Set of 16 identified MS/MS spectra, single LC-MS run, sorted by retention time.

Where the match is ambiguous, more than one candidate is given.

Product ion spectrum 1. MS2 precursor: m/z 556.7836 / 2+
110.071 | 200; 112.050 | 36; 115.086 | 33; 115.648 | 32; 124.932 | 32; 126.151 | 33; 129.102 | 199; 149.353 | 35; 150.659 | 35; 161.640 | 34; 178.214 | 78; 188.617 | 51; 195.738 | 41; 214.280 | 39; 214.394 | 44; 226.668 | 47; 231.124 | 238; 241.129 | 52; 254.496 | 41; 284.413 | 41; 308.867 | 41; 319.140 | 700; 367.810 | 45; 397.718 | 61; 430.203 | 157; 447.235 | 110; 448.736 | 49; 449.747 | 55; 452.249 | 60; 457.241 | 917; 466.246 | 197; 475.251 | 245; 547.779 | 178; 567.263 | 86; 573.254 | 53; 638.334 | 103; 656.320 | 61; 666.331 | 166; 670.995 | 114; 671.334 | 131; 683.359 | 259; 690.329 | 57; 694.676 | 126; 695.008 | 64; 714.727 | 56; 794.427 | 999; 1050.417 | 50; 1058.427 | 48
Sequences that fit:
  TRGDHVKHY	0.99
Monoisotopic mass: 1111.5523 Da
Precursor mass error: +0.3 ppm
Fragment matches: 110.071 is imm(H) | 241.129 is b2-NH3 | 319.140 is y2 | 397.718 is b7++ | 430.203 is b4 | 447.235 is y3 | 457.241 is b8-H2O++ | 466.246 is b8++ | 547.779 is parent-H2O++ | 567.263 is b5 | 638.334 is a6 | 666.331 is b6 | 683.359 is y5 | 794.427 is b7

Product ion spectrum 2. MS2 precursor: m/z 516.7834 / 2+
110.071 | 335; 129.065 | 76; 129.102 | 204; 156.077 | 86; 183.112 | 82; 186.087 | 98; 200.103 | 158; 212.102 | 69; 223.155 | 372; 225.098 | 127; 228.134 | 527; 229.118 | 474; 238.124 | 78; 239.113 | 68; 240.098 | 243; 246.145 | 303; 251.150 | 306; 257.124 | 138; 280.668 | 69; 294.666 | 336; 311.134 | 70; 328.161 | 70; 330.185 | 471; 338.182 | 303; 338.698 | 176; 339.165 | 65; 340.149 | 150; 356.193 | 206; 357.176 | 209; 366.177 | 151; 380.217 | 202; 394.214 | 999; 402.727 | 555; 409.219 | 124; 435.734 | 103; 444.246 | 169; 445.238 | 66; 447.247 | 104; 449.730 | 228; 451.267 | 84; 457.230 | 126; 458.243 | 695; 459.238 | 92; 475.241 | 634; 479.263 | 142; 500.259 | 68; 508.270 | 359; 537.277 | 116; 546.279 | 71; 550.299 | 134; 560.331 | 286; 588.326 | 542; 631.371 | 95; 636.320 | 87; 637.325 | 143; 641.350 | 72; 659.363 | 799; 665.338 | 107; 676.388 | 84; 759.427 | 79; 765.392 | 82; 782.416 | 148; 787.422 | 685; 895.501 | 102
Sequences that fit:
  HISHIAQQV	0.99
Monoisotopic mass: 1031.5512 Da
Precursor mass error: +1.0 ppm
Fragment matches: 110.071 is imm(H) | 200.103 is int(AQ) | 223.155 is a2 | 225.098 is int(SH) | 228.134 is y2-H2O | 229.118 is y2-NH3 | 238.124 is b4++ | 246.145 is y2 | 251.150 is b2 | 257.124 is int(QQ) | 294.666 is b5++ | 328.161 is int(AQQ) | 330.185 is b6++ | 338.182 is b3 | 356.193 is y3-H2O | 357.176 is y3-NH3 | 394.214 is b7++ | 409.219 is int(SHIA) | 445.238 is y4 | 447.247 is a4 | 449.730 is b8-NH3++ | 451.267 is int(ISHI) | 457.230 is b4-H2O | 458.243 is b8++ | 475.241 is b4 | 508.270 is parent-NH3++ | 560.331 is a5 | 588.326 is b5 | 631.371 is a6 | 641.350 is b6-H2O | 659.363 is b6 | 759.427 is a7 | 765.392 is y7-NH3 | 782.416 is y7 | 787.422 is b7 | 895.501 is y8

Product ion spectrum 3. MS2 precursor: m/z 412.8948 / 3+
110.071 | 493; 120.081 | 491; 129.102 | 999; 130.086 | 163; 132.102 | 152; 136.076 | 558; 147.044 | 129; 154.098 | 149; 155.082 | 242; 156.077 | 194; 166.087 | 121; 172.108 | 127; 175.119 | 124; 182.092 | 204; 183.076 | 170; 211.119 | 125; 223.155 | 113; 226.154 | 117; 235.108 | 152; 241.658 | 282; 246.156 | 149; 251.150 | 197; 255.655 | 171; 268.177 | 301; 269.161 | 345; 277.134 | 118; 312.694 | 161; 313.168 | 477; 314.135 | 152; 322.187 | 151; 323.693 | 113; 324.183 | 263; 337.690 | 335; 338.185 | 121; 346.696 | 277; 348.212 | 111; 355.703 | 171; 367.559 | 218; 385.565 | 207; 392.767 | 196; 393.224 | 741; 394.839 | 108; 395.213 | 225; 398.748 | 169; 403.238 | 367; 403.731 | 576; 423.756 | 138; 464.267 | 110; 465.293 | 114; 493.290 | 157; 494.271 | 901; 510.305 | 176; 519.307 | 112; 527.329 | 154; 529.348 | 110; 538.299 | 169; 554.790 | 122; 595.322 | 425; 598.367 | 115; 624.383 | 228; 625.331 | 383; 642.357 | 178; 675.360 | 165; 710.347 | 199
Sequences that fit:
  KRLEDTTARF	0.99
Monoisotopic mass: 1235.6622 Da
Precursor mass error: +0.3 ppm
Fragment matches: 120.081 is imm(F) | 166.087 is y1 | 255.655 is b4-NH3++ | 268.177 is b2-NH3 | 313.168 is b5-NH3++ | 322.187 is y2 | 393.224 is y3 | 494.271 is y4 | 510.305 is b4-NH3 | 527.329 is b4 | 554.790 is y9++ | 595.322 is y5 | 625.331 is b5-NH3 | 642.357 is b5 | 710.347 is y6

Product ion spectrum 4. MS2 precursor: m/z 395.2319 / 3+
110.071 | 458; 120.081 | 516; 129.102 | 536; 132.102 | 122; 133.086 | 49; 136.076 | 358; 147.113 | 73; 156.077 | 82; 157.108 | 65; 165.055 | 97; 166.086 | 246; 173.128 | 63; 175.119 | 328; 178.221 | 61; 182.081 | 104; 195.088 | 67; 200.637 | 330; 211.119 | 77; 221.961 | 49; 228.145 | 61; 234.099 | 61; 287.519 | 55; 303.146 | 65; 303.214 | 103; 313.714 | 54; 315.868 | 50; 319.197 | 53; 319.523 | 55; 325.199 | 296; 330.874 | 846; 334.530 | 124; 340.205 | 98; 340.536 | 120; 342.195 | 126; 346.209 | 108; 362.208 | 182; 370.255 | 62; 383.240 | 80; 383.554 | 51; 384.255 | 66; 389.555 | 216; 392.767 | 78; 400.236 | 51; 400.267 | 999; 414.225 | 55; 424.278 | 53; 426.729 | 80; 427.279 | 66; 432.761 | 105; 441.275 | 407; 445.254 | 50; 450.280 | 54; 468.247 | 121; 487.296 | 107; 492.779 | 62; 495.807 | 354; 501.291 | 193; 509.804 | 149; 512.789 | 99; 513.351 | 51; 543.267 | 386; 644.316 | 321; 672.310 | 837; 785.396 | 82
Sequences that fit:
  RRNKVLNHF	0.98
Monoisotopic mass: 1182.6734 Da
Precursor mass error: +0.4 ppm
Fragment matches: 110.071 is imm(H) | 120.081 is imm(F) | 157.108 is b2++ | 166.086 is y1 | 303.146 is y2 | 319.197 is b5-NH3++ | 384.255 is b6++ | 389.555 is parent-NH3+++ | 432.761 is b7-NH3++ | 441.275 is b7++ | 501.291 is b8-NH3++ | 509.804 is b8++

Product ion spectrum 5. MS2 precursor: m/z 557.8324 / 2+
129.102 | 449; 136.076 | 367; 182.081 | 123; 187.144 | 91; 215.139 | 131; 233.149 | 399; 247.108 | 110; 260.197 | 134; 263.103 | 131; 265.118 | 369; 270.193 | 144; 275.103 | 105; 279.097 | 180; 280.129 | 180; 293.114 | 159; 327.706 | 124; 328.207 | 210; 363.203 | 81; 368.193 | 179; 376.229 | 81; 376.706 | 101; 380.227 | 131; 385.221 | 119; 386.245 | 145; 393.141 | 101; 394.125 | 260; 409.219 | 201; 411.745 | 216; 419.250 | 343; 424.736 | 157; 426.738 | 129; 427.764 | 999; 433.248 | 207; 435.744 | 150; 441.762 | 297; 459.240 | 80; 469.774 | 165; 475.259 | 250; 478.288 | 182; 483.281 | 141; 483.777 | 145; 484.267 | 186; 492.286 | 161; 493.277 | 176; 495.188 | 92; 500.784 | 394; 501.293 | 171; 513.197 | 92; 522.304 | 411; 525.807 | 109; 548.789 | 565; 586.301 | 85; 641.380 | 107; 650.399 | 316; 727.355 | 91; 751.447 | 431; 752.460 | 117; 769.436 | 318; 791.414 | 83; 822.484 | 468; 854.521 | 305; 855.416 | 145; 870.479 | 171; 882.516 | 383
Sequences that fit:
  RLKENQITI	0.95
Monoisotopic mass: 1113.6506 Da
Precursor mass error: -0.3 ppm
Fragment matches: 215.139 is y2-H2O | 233.149 is y2 | 270.193 is b2 | 376.706 is b6-NH3++ | 385.221 is b6++ | 433.248 is b7-NH3++ | 441.762 is b7++ | 483.281 is b8-H2O++ | 483.777 is b8-NH3++ | 492.286 is b8++ | 641.380 is b5 | 769.436 is b6 | 854.521 is a7 | 882.516 is b7
Probably co-isolated: EYATKISRF/2 at m/z 557.80, with 293.114 is b2 | 409.219 is y3 | 522.304 is y4 | 650.399 is y5 | 751.447 is y6 | 822.484 is y7

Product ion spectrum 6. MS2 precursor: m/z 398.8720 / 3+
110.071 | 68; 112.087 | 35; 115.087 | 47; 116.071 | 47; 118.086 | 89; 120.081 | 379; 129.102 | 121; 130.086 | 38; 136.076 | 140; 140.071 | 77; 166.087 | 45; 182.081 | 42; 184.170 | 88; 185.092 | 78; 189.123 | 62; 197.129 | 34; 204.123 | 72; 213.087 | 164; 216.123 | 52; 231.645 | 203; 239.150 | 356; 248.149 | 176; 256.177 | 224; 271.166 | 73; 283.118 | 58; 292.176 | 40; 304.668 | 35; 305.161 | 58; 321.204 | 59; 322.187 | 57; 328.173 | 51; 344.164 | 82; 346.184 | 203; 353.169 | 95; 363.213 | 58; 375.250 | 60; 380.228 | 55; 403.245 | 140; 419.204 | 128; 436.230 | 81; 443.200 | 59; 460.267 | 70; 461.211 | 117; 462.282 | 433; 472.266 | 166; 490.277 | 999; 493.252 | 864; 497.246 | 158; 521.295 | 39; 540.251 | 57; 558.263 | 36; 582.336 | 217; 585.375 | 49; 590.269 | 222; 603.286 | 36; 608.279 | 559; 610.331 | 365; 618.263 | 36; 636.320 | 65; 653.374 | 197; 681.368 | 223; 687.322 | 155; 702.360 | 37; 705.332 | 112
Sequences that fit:
  VRFSPDGNRF	0.99
Monoisotopic mass: 1193.5942 Da
Precursor mass error: +0.0 ppm
Fragment matches: 112.087 is imm(R-NH3) | 120.081 is b2-NH3++ | 166.087 is y1 | 185.092 is int(SP) | 213.087 is int(PD) | 239.150 is b2-NH3 | 256.177 is b2 | 305.161 is y2-NH3 | 322.187 is y2 | 328.173 is int(GNR) | 344.164 is y6-H2O++ | 353.169 is y6++ | 375.250 is a3 | 403.245 is b3 | 419.204 is y3-NH3 | 436.230 is y3 | 443.200 is int(DGNR) | 461.211 is y8-H2O++ | 462.282 is a4 | 472.266 is b4-H2O | 490.277 is b4 | 493.252 is y4 | 540.251 is int(PDGNR) | 590.269 is y5-H2O | 608.279 is y5 | 687.322 is y6-H2O | 702.360 is b6 | 705.332 is y6

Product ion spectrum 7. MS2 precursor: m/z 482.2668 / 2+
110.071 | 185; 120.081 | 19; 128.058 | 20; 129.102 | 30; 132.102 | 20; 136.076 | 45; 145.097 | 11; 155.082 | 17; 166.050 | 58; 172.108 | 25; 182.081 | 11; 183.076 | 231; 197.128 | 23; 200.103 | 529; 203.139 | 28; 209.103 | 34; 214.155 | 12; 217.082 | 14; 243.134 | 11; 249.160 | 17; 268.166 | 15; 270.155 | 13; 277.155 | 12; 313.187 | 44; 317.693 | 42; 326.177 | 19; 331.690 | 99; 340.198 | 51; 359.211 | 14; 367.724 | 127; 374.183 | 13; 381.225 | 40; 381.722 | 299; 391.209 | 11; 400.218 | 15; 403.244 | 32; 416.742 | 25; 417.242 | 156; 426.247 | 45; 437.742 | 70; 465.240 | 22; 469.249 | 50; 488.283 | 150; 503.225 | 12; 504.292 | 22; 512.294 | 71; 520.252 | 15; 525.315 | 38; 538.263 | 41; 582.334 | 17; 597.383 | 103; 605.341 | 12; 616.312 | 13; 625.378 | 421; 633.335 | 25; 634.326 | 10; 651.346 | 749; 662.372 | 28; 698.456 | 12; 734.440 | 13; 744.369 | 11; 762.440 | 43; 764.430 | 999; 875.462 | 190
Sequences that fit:
  AQIYAREI	0.99
Monoisotopic mass: 962.5185 Da
Precursor mass error: +0.5 ppm
Fragment matches: 132.102 is y1 | 136.076 is imm(Y) | 172.108 is a2 | 183.076 is b2-NH3 | 200.103 is b2 | 243.134 is y2-H2O | 249.160 is int(IY-CO) | 277.155 is int(IY) | 313.187 is b3 | 326.177 is y5++ | 391.209 is int(YAR) | 400.218 is y3-NH3 | 417.242 is y3 | 437.742 is y7-H2O++ | 488.283 is y4 | 504.292 is int(IYAR) | 520.252 is int(YARE) | 633.335 is y5-H2O | 651.346 is y5 | 764.430 is y6 | 875.462 is y7-NH3

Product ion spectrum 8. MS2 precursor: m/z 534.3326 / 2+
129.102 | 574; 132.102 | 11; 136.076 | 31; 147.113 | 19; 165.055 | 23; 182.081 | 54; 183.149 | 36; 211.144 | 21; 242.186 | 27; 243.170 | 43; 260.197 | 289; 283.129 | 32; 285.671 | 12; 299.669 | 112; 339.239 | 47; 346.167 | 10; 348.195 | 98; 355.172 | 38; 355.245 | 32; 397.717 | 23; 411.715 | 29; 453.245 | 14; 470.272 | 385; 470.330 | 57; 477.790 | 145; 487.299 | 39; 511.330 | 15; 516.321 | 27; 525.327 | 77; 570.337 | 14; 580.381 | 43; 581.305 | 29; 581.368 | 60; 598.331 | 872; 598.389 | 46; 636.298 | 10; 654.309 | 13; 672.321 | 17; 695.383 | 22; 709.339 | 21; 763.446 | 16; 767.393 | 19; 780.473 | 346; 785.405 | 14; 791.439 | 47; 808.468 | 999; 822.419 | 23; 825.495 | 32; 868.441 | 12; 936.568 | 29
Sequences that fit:
  RVVDQPLKL	0.99
Monoisotopic mass: 1066.6499 Da
Precursor mass error: +0.7 ppm
Fragment matches: 132.102 is y1 | 183.149 is int(PL-CO) | 211.144 is int(PL) | 242.186 is y2-H2O | 243.170 is y2-NH3 | 260.197 is y2 | 299.669 is b5++ | 339.239 is int(PLK) | 348.195 is b6++ | 355.245 is b3 | 453.245 is b4-NH3 | 470.272 is b4 | 470.330 is y4 | 525.327 is parent-H2O++ | 570.337 is a5 | 581.305 is b5-NH3 | 581.368 is y5-NH3 | 598.331 is b5 | 598.389 is y5 | 695.383 is b6 | 780.473 is a7 | 791.439 is b7-NH3 | 808.468 is b7 | 936.568 is b8

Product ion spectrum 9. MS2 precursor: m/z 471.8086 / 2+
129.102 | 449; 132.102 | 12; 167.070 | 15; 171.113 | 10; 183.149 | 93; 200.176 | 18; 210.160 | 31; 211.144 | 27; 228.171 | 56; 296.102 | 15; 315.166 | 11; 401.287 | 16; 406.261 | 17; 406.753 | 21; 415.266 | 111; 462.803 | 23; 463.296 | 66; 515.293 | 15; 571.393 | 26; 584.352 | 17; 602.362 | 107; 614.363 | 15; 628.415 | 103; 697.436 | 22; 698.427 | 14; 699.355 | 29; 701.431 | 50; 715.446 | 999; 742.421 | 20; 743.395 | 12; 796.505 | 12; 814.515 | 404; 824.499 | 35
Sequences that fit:
  KVSGGILRI	0.99
Monoisotopic mass: 941.6022 Da
Precursor mass error: +0.5 ppm
Fragment matches: 132.102 is y1 | 171.113 is int(GI) | 200.176 is a2 | 210.160 is b2-H2O | 211.144 is b2-NH3 | 228.171 is b2 | 315.166 is int(SGGI) | 401.287 is y3 | 406.261 is b8++ | 462.803 is parent-H2O++ | 463.296 is parent-NH3++ | 571.393 is y5 | 628.415 is y6 | 697.436 is y7-H2O | 698.427 is y7-NH3 | 715.446 is y7 | 796.505 is y8-H2O | 814.515 is y8

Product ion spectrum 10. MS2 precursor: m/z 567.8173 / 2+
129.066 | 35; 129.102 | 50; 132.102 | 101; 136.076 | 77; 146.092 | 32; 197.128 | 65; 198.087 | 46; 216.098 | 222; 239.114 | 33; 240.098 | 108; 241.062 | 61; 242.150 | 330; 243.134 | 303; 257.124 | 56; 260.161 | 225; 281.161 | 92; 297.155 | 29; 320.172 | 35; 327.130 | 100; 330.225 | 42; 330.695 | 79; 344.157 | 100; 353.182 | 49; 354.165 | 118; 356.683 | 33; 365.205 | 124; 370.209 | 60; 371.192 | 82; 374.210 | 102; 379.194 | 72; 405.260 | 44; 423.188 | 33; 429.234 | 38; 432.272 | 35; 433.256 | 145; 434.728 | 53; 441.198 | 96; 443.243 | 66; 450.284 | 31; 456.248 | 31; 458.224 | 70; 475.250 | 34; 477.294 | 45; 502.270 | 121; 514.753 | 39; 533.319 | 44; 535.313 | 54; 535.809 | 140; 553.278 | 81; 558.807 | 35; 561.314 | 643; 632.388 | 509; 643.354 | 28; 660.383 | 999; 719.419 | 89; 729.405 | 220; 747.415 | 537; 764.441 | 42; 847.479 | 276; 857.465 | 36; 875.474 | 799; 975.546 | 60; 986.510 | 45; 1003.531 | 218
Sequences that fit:
  RYLQVSQQL	0.99
Monoisotopic mass: 1133.6193 Da
Precursor mass error: +0.7 ppm
Fragment matches: 132.102 is y1 | 136.076 is imm(Y) | 198.087 is int(SQ-H2O) | 216.098 is int(SQ) | 242.150 is y2-H2O | 243.134 is y2-NH3 | 257.124 is int(QQ) | 260.161 is y2 | 281.161 is b4++ | 320.172 is b2 | 330.695 is b5++ | 344.157 is int(SQQ) | 365.205 is b6-H2O++ | 370.209 is y3-H2O | 371.192 is y3-NH3 | 374.210 is b6++ | 405.260 is a3 | 429.234 is b7-H2O++ | 433.256 is b3 | 458.224 is y4-NH3 | 475.250 is y4 | 502.270 is b8++ | 533.319 is a4 | 558.807 is parent-H2O++ | 561.314 is b4 | 632.388 is a5 | 643.354 is b5-NH3 | 660.383 is b5 | 719.419 is a6 | 729.405 is b6-H2O | 747.415 is b6 | 847.479 is a7 | 857.465 is b7-H2O | 875.474 is b7 | 986.510 is b8-NH3 | 1003.531 is b8

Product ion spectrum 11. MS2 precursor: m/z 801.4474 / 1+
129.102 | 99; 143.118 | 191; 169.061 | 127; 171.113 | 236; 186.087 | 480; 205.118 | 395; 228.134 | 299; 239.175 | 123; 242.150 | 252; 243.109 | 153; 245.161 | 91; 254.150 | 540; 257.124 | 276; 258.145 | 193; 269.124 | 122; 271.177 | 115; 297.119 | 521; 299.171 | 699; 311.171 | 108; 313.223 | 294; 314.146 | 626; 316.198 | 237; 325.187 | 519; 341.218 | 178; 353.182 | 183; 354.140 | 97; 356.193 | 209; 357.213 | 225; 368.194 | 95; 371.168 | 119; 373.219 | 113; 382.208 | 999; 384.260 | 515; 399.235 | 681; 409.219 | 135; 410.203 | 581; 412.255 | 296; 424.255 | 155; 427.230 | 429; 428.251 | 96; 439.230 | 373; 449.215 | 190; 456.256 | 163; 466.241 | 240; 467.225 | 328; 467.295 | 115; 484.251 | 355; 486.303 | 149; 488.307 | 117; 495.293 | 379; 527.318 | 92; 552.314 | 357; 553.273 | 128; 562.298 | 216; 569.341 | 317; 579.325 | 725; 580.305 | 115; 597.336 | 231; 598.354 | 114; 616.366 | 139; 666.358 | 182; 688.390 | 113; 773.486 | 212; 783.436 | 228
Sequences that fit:
  GQAGIGLSV	0.99
Monoisotopic mass: 800.4392 Da
Precursor mass error: +1.1 ppm
Fragment matches: 186.087 is b2 | 205.118 is y2 | 228.134 is int(GIG) | 242.150 is int(AGI) | 257.124 is b3 | 258.145 is int(GLS) | 297.119 is b4-NH3 | 299.171 is int(AGIG) | 314.146 is b4 | 341.218 is int(GIGL) | 357.213 is y4-H2O | 399.235 is a5 | 409.219 is b5-H2O | 410.203 is b5-NH3 | 427.230 is b5 | 456.256 is a6 | 466.241 is b6-H2O | 467.225 is b6-NH3 | 484.251 is b6 | 488.307 is y5 | 527.318 is y6-H2O | 569.341 is a7 | 579.325 is b7-H2O | 580.305 is b7-NH3 | 597.336 is b7 | 598.354 is y7-H2O | 616.366 is y7 | 666.358 is b8-H2O | 783.436 is parent-H2O

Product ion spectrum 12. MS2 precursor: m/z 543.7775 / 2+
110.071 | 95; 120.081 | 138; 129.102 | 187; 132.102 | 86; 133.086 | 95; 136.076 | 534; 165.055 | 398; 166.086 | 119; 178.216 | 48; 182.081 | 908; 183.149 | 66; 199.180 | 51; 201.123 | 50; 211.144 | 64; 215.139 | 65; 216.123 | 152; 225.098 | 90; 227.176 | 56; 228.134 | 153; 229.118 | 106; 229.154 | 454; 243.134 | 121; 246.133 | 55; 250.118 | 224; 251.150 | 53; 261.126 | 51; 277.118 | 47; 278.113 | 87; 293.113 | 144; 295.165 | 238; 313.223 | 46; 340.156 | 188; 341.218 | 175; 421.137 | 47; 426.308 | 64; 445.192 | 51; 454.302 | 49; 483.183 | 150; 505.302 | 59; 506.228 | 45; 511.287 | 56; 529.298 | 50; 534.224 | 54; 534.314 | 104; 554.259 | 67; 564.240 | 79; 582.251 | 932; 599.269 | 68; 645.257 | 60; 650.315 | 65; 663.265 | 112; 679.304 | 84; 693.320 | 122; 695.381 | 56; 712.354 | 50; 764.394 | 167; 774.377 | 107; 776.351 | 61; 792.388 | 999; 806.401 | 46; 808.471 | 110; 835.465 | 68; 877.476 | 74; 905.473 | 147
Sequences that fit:
  HSEEVPLLY	0.99
Monoisotopic mass: 1085.5393 Da
Precursor mass error: +1.0 ppm
Fragment matches: 110.071 is imm(H) | 136.076 is imm(Y) | 182.081 is y1 | 183.149 is int(PL-CO) | 199.180 is int(LL-CO) | 201.123 is int(EV-CO) | 211.144 is int(PL) | 225.098 is b2 | 227.176 is int(LL) | 229.118 is int(EV) | 295.165 is y2 | 340.156 is b6++ | 445.192 is int(SEEV) | 483.183 is b4 | 505.302 is y4 | 554.259 is a5 | 564.240 is b5-H2O | 582.251 is b5 | 679.304 is b6 | 764.394 is a7 | 774.377 is b7-H2O | 792.388 is b7 | 877.476 is a8 | 905.473 is b8

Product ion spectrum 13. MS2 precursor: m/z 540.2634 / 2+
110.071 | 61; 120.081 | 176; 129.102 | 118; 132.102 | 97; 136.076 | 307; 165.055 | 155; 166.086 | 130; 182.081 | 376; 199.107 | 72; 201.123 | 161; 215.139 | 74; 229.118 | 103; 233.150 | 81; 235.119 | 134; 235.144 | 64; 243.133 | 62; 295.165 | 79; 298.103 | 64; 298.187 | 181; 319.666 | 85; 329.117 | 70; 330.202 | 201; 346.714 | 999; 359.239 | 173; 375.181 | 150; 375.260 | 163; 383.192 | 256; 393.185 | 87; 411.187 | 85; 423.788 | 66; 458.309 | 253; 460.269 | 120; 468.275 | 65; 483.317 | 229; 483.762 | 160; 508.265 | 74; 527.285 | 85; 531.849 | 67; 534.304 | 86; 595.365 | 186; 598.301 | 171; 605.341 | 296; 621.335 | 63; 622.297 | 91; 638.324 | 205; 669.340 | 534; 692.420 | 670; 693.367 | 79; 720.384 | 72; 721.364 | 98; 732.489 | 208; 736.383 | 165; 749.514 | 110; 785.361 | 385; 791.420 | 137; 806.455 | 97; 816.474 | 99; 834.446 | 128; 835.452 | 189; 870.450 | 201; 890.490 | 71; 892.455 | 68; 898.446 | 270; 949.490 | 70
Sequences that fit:
  [Gln->pyro-Glu]-QADIARM[Oxidation]LY	0.99
Monoisotopic mass: 1078.5117 Da
Precursor mass error: +0.5 ppm
Fragment matches: 136.076 is imm(Y) | 182.081 is y1 | 295.165 is y2 | 298.103 is b3 | 319.666 is b6++ | 375.181 is int(ARM[Oxidation]) | 383.192 is a4 | 393.185 is b7++ | 411.187 is b4 | 508.265 is parent-CH4SO++ | 534.304 is y4-CH4SO | 598.301 is y4 | 605.341 is y5-CH4SO | 638.324 is b6 | 669.340 is y5 | 721.364 is b7-CH4SO | 785.361 is b7 | 834.446 is b8-CH4SO | 870.450 is a8 | 898.446 is b8

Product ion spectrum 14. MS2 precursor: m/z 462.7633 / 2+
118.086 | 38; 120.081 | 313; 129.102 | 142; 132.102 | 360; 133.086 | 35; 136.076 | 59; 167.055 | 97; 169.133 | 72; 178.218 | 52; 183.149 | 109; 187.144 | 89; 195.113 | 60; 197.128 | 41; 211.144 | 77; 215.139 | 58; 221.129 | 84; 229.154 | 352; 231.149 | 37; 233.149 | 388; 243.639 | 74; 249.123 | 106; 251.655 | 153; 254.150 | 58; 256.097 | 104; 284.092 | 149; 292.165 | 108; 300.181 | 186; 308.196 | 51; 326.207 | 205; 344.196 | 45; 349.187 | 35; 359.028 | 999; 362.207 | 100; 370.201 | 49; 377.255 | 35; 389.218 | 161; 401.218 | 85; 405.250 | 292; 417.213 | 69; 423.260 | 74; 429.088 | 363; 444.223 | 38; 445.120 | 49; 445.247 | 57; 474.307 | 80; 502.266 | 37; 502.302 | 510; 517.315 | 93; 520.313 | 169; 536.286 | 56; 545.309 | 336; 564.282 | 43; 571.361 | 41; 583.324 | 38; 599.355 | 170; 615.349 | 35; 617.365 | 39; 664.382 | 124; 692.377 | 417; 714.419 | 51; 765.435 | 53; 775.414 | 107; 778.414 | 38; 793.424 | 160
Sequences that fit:
  KYGPVFTI	0.99
Monoisotopic mass: 923.5117 Da
Precursor mass error: +0.4 ppm
Fragment matches: 120.081 is imm(F) | 132.102 is y1 | 136.076 is imm(Y) | 215.139 is y2-H2O | 233.149 is y2 | 254.150 is int(GPV) | 292.165 is b2 | 344.196 is int(PVF) | 349.187 is b3 | 362.207 is y3-H2O | 401.218 is int(GPVF) | 417.213 is int(YGPV) | 445.247 is int(PVFT) | 517.315 is a5 | 545.309 is b5 | 615.349 is y6-H2O | 664.382 is a6 | 692.377 is b6 | 775.414 is b7-H2O | 778.414 is y7-H2O | 793.424 is b7

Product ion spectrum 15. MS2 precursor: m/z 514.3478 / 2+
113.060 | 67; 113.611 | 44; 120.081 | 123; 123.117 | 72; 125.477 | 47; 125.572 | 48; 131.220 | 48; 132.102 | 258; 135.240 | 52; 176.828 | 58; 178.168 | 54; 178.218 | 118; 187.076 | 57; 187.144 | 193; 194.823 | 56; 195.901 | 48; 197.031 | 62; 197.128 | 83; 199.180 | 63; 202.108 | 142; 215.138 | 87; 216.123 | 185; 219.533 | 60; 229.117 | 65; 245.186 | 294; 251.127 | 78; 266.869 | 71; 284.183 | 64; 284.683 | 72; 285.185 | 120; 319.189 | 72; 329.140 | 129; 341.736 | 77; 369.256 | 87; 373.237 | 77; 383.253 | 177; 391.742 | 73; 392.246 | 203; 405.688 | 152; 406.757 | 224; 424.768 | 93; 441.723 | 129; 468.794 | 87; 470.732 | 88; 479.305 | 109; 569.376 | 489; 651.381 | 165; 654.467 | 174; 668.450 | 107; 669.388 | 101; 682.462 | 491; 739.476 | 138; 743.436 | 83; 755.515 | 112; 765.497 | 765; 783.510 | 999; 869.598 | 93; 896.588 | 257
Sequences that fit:
  RLVSLITLL	0.98
Monoisotopic mass: 1026.6801 Da
Precursor mass error: +0.9 ppm
Fragment matches: 132.102 is y1 | 187.144 is int(IT-CO) | 197.128 is int(IT-H2O) | 215.138 is int(IT) | 245.186 is y2 | 341.736 is b6++ | 369.256 is b3 | 383.253 is b7-H2O++ | 569.376 is b5 | 654.467 is a6 | 682.462 is b6 | 755.515 is a7 | 765.497 is b7-H2O | 783.510 is b7 | 896.588 is b8

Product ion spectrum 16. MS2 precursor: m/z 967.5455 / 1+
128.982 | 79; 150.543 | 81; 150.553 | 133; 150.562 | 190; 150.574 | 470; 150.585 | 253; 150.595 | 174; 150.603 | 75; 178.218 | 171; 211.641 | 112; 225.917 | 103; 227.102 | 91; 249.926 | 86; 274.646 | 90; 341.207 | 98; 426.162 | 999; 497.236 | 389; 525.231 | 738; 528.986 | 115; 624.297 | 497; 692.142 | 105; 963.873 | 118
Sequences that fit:
  [Gln->pyro-Glu]-QQADVVLVL	0.90
Monoisotopic mass: 966.5386 Da
Precursor mass error: -0.4 ppm
Fragment matches: 426.162 is b4 | 497.236 is a5 | 525.231 is b5 | 624.297 is b6

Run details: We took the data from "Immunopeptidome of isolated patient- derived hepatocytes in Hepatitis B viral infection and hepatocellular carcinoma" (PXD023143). Species: Homo sapiens. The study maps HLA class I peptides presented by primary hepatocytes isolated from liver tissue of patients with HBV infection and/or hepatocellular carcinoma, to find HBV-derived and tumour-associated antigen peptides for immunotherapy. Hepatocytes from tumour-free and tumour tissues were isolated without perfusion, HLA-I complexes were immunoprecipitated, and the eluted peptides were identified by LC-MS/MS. HLA-I immunoprecipitation from isolated hepatocytes; peptides eluted with 0.15% TFA, 10 kDa filtered, C18/HLB desalted; nanoLC (50 cm C18, 2 h gradient) on Orbitrap Fusion Lumos, positive mode, DDA with HCD fragmentation. The sample: extract: HLA-I bound peptides (immunoprecipitation). The samples were not digested with a protease. Acquired on Orbitrap Fusion Lumos with HCD.